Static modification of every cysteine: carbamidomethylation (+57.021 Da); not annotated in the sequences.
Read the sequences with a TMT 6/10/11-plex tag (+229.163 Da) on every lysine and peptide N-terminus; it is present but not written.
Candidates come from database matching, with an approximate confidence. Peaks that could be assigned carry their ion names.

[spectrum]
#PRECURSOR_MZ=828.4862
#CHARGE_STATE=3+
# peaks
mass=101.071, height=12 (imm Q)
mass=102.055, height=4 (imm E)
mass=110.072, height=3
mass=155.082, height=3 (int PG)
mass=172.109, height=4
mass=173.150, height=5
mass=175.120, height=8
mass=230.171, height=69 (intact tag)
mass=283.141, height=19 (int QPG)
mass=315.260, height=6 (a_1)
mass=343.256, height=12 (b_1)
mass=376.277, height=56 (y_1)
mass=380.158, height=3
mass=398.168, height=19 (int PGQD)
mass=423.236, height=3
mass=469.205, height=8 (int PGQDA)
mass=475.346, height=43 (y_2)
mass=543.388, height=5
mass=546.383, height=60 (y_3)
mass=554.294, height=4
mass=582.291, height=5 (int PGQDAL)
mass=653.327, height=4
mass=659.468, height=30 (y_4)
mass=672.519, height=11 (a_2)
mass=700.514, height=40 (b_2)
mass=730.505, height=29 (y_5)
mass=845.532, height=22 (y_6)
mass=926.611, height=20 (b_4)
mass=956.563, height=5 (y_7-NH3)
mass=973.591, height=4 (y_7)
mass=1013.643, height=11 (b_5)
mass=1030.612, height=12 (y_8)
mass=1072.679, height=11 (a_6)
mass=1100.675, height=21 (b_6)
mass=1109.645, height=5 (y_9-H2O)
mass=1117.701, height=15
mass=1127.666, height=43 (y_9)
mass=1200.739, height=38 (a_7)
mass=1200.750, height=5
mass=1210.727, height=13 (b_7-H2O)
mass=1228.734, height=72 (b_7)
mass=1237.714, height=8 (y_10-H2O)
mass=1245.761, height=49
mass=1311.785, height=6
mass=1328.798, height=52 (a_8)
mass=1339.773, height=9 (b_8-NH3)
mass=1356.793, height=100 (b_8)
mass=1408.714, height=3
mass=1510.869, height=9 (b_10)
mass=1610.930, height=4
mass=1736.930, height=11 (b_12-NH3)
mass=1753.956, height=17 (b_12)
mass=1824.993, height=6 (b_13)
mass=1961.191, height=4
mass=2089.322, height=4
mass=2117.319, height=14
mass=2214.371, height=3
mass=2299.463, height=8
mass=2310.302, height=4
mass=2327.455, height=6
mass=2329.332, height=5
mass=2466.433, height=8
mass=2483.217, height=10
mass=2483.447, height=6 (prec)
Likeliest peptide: LKPESSQQPGQDALAVK
Confidence in the match: 0.99
Mods: only the fixed ones | Molecular formula: C101[13C]12H190N25[15N]3O33 | Error: +0.2 ppm | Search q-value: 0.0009 | Protein: E3 SUMO-protein ligase ZBED1 (ZBED1, O96006) | Location: 97-113 | Species: Homo sapiens | Order not fixed by the main ion series: P3-E4

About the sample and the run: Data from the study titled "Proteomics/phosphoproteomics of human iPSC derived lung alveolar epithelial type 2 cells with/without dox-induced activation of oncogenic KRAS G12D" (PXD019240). This sample is of Homo sapiens origin. The digest was prepared with trypsin. Measurements were performed with Q Exactive HF-X as the instrument. The software merged each recognised isotope cluster into one peak at charge 1.